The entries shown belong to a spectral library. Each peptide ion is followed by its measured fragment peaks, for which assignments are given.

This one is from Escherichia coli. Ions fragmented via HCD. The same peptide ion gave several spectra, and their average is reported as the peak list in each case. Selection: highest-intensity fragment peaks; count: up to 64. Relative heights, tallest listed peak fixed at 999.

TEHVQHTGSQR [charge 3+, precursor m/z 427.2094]
101.072 102 imm. Q
102.055 72 imm. E
110.072 999 imm. H
112.087 45 imm. R-NH3
117.103 34
120.081 29
124.360 27
124.370 32
124.378 44
124.388 110
124.397 141
124.407 148
124.416 204
124.421 51
124.428 132
124.437 118
124.443 91
124.453 57
124.464 31
129.102 62
136.076 180
138.066 30
140.070 148
158.093 35 y1-NH3
159.077 52 internal TG
168.066 84
175.119 166 y1
179.048 34
185.092 90
203.103 417 a2
209.140 264 internal HV-CO
217.082 29
221.103 77 internal HT-H2O
228.134 44 internal VQ
231.098 75 b2
237.134 185 internal HV
239.114 34 internal HT
249.098 131 internal EH-H2O
251.068 18
267.109 82 internal EH
269.124 27
301.788 139
303.177 34 y2
334.167 33 y6-H2O 2+
344.510 33
347.183 96
350.146 60 b3-H2O
352.677 49
368.156 135 b3
390.209 81 y3
398.197 29 y7-H2O 2+
447.231 406 y4
467.226 58 b4
497.684 39
525.265 42 y9 2+
548.279 398 y5
595.280 58 b5
667.327 50 y6-H2O
668.346 29
685.337 135 y6
795.387 47 y7-H2O
796.378 38 y7-H2O isotope
813.397 151 y7
912.467 63 y8
Confidence in the match: firm

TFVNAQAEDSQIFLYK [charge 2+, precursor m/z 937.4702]
129.102 68 y1-H2O
130.086 53 y1-NH3
136.076 107 imm. Y
147.113 151 y1
158.092 37 internal NA-CO
169.097 75
175.119 115
186.087 95 internal NA
199.180 40
214.118 185 internal VN
219.149 31 internal FV-CO
221.128 999 a2
247.111 115
247.144 41 internal FV
249.123 976 b2
269.124 62
275.138 43
282.181 46
285.155 146 internal VNA
297.119 35
301.781 331
304.096 87
310.176 293 y2
314.145 103 internal NAQ
330.181 39 b3-H2O
348.191 170 b3
361.187 38 internal FVN
374.214 119
385.182 40 internal NAQA
396.187 34
416.192 76
423.260 180 y3
445.208 39 b4-NH3
462.234 62 b4
476.145 67
487.298 59
515.260 42 b5-H2O
516.245 56 b5-NH3
533.271 149 b5
570.328 311 y4
575.212 67
586.366 154
644.296 68
683.412 94 y5
701.392 108
755.320 39
816.419 67
840.330 98
887.458 224
898.503 129 y7
987.398 52
1013.529 150 y8
1034.525 319
1124.560 39 y9-H2O
1142.572 236 y9
1160.603 95
1171.584 279
1213.608 403 y10
1299.633 67
1324.644 124 y11-NH3
1341.667 153 y11
1412.705 145 y12
1526.748 147 y13
1625.809 34 y14
Confidence in the match: firm